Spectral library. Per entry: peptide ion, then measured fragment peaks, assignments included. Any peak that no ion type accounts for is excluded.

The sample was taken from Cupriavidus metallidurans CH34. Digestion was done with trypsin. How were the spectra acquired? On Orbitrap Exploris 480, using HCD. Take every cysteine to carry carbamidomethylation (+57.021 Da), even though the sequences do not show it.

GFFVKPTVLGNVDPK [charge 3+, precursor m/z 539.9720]
244.1653  1.00 "y2+"
177.1021  0.62 "a2+"
629.3235  0.30 "y6+"
352.1646  0.18 "b3+"
226.1544  0.18 "y2-H2O+"
1039.5787  0.15 "y10+"
742.4138  0.13 "y7+"
205.0972  0.12 "b2+"
219.1494  0.09 "int(FV-CO)"
876.5025  0.09 "b8+"
777.4250  0.08 "b7+"
298.1752  0.07 "int(PTV)"
172.0720  0.06 "int(GN)"
451.2343  0.06 "b4+"
228.1709  0.06 "int(VK)"
924.5244  0.05 "y9-H2O+"
359.1915  0.05 "y3+"
426.2719  0.05 "int(VKPT)"
280.1669  0.05 "int(PTV-H2O)"
759.4144  0.04 "b7-H2O+"
199.1072  0.04 "int(PT)"
386.1659  0.04 "int(GNVD)"
572.3066  0.03 "y5+"
181.0971  0.03 "int(PT-H2O)"
171.1130  0.03 "int(LG)"
285.1555  0.03 "int(LGN)"
247.1444  0.03 "int(FV)"
942.5199  0.03 "y9+"
858.4911  0.02 "b8-H2O+"
214.1192  0.02 "int(NV)"
201.1239  0.02 "int(TV)"
186.1239  0.02 "int(NV-CO)"
621.3572  0.02 "b12-H2O++"
458.2562  0.02 "y4+"
Assignment confidence: 99%

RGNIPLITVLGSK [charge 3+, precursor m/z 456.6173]
441.2581  1.00 "b4+"
651.3957  0.62 "b6+"
413.2624  0.55 "a4+"
404.2491  0.40 "y4+"
328.1725  0.39 "b3+"
147.1125  0.35 "y1+"
604.3715  0.33 "y6+"
623.3990  0.30 "a6+"
173.1286  0.27 "int(TV-CO)"
201.1236  0.20 "int(TV)"
185.1641  0.20 "int(VL-CO)"
717.4537  0.20 "y7+"
213.1616  0.18 "int(VL)"
291.1666  0.18 "y3+"
503.3157  0.15 "y5+"
Assignment confidence: 99%